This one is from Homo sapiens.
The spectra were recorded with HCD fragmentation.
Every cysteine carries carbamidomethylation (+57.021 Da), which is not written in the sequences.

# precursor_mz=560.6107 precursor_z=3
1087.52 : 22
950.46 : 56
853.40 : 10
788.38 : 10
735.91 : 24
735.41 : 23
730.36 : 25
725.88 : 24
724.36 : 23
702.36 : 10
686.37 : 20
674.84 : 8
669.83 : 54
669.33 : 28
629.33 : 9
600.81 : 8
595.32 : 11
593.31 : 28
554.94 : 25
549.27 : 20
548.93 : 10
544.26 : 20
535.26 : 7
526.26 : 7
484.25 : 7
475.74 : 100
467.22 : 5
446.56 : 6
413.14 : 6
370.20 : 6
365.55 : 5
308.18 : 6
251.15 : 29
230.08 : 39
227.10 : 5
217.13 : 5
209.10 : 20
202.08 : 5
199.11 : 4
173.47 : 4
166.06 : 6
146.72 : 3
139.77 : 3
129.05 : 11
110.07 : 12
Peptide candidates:
  DNIHLHPEEEKYR: 99%
Monoisotopic mass: 1678.8063 Da; Explained intensity: 66%; From protein: UBX domain-containing protein 6 (UBXN6, Q9BZV1); Residues: 183-195; Precursor neutral mass: 1678.810 Da
Fragment matches:
| m/z | ion |
|---|---|
| 595.32 | y4 |
| 724.36 | y5 +E |
| 853.40 | y6 +E |
| 950.46 | y7 +P |
| 475.74 | y7 2+ |
| 1087.52 | y8 +H |
| 544.26 | y8 2+ |
| 600.81 | y9 2+ +L |
| 669.33 | y10 2+ +H |
| 446.56 | y10 3+ |
| 725.88 | y11 2+ +I |
| 484.25 | y11 3+ |
| 230.08 | b2 +DN |
| 593.31 | b5 +IHL |
| 730.36 | b6 +H |
| 467.22 | y7-NH3 2+ |
| 535.26 | y8-H2O 2+ |
| 202.08 | a2 |
| 702.36 | a6 |
| 554.94 | p-NH3 3+ |
| 199.11 | PE-CO internal |
| 227.10 | PE internal |
| 251.15 | IH internal |
| 110.07 | imm. H |